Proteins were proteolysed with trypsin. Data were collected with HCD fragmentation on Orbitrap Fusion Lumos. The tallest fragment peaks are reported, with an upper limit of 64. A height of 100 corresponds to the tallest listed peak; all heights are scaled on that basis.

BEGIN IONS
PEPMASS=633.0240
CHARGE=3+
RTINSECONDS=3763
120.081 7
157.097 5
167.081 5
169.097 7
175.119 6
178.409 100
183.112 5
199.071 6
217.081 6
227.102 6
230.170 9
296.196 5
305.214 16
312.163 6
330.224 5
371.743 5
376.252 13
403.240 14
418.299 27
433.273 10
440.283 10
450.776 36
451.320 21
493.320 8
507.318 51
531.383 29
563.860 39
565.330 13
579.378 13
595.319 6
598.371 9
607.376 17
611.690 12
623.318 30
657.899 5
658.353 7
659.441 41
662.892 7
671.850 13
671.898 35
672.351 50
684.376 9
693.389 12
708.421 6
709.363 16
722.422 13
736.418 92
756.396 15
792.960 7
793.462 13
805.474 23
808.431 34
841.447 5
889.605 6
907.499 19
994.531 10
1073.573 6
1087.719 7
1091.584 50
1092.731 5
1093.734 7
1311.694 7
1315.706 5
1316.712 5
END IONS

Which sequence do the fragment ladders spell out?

With a charge of 3+, the precursor at m/z 633.0240 amounts to 1896.050 Da as a neutral molecule.

y series, reading in from the C-terminus, initial value water plus a proton (19.018):
y1 175.119: +156.101 = R
y? 595.319: +420.200 = a gap, left open
y? 709.363: +114.044 = N
y? 808.431: +99.068 = V
y? 907.499: +99.068 = V
y? 994.531: +87.032 = S
y? 1091.584: +97.053 = P
Gap from the last y ion to MH+: 805.47 = a gap, left open

The b-ion series, read from the N-terminus, with a start of 1.007 (one proton):
b1 418.299: +417.292 = L/I with the terminal +304.21
b2 531.383: +113.084 = L/I
b3 659.441: +128.058 = Q

Joining the ladders at b 659.441 and y 1091.584: 147.04 = M(+15.99)

These singly charged ions give only part of the sequence: (+304.21)-LLQM(+15.99)PSVVN[420.200 Da]R. Any L could be I.

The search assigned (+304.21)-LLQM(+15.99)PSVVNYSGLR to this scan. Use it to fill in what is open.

- YSGL: calculated 420.201, observed 420.200
Total: 1896.046 Da calculated, 1896.050 Da from the precursor.

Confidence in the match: 99%
Annotated peaks:
  175.119 y(1)
  595.319 y(5)
  709.363 y(6)
  808.431 y(7)
  907.499 y(8)
  994.531 y(9)
  1091.584 y(10)
  418.299 b(1)
  531.383 b(2)
  659.441 b(3)
  1073.573 y(10)-H2O
  611.690 parent-CH4SO^3
  305.214 whole tag